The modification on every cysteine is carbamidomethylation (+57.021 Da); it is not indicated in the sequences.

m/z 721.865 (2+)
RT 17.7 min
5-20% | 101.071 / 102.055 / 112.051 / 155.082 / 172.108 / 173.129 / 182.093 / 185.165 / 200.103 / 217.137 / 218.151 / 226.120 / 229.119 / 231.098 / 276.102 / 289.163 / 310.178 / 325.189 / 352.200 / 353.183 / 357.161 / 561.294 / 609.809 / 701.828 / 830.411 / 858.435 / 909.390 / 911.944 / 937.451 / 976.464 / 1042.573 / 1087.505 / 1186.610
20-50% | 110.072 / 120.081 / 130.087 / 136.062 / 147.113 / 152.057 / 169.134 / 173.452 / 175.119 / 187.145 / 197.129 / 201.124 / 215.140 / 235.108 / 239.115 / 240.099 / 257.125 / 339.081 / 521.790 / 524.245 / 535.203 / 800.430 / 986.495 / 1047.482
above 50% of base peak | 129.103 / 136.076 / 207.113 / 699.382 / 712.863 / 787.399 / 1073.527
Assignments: 101.071 is a1, 102.055 is imm. E, 175.119 is y1, 239.115 is b2-18, 240.099 is b2-17, 257.125 is b2, 289.163 is y2, 352.200 is b3-18, 353.183 is b3-17, 699.382 is y6, 712.863 is precursor-18^2, 800.430 is y7, 986.495 is y9, 1073.527 is y10, 1186.610 is y11
Sequence: QQISGETPEAINR
Probability: 99%
Other contenders: none
Modifications: none; Theoretical neutral mass: 1441.7161 Da; Matched intensity: 27%; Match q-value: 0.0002; Observed mass: 1441.715 Da

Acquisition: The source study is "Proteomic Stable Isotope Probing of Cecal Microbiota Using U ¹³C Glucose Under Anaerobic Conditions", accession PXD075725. Sample details: organism: mouse cecal microbiota; treatment: 100% U-13C glucose labelling; medium: deoxygenated M9 medium with 0.3 g/L sodium thioglycolate; setting: anaerobic incubation. Protease used: trypsin. Fragmentation by HCD; spectra measured on Orbitrap Fusion Lumos.